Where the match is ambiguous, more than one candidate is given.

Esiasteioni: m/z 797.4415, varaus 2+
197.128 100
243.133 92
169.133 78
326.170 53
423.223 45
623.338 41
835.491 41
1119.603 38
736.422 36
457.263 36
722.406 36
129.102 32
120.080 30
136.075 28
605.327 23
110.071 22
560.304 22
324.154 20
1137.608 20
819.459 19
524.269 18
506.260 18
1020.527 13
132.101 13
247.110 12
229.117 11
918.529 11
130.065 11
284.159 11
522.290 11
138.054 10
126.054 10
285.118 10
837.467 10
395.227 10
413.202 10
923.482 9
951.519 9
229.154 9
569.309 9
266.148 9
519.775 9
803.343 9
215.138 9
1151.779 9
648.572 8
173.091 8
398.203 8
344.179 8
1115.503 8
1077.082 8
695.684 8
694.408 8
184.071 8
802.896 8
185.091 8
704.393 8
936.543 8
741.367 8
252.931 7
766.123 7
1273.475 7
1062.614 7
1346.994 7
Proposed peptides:
#1 VPPEVTVLTNSPVEL 0.99
Modifications: none; Formula: C72H120N16O24; Calculated mass: 1592.8661 Da; Intensity explained: 63%; Backbone bonds with an ion: 9 of 14; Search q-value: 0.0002; Source protein: HLA class II histocompatibility antigen, DR alpha chain (HLA-DRA, P01903); Protein positions: 110-124; Measured neutral mass: 1592.868 Da; Order not fixed by the main ion series: V1-P2, P3-E4, N10-S11, P12-E14
Marked peaks:
| m/z | ion |
|---|---|
| 197.128 | b(2) |
| 243.133 | y(2)-H2O |
| 169.133 | a(2) |
| 326.170 | int. PEV |
| 423.223 | b(4) |
| 623.338 | b(6) |
| 835.491 | b(8) |
| 1119.603 | b(11)-H2O |
| 457.263 | y(4) |
| 722.406 | b(7) |
| 605.327 | b(6)-H2O |
| 324.154 | int. PPE |
| 1137.608 | b(11) |
| 524.269 | int. PPEVT |
| 132.101 | y(1) |
| 229.117 | int. EV |
| 918.529 | b(9)-H2O |
| 284.159 | int. SPV |
| 522.290 | b(5) |
| 395.227 | a(4) |
| 413.202 | int. SPVE |
| 266.148 | int. SPV-H2O |
| 215.138 | int. LT |
| 398.203 | int. NSPV |
| 694.408 | a(7) |
| 185.091 | int. SP |
| 704.393 | b(7)-H2O |
| 936.543 | b(9) |

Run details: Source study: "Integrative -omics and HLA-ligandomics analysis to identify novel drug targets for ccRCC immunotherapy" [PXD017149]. The biological source of the sample is Homo sapiens. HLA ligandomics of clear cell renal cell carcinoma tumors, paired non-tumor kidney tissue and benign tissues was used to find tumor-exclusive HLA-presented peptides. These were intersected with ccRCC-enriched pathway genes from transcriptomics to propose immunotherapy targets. Sample conditions: material: tumor tissue; clinical group: clear cell renal cell carcinoma; extract: HLA class II peptides (Tü39 and L243 immunoprecipitation). The peptides were analyzed without enzymatic digestion. Setup: LTQ Orbitrap, HCD.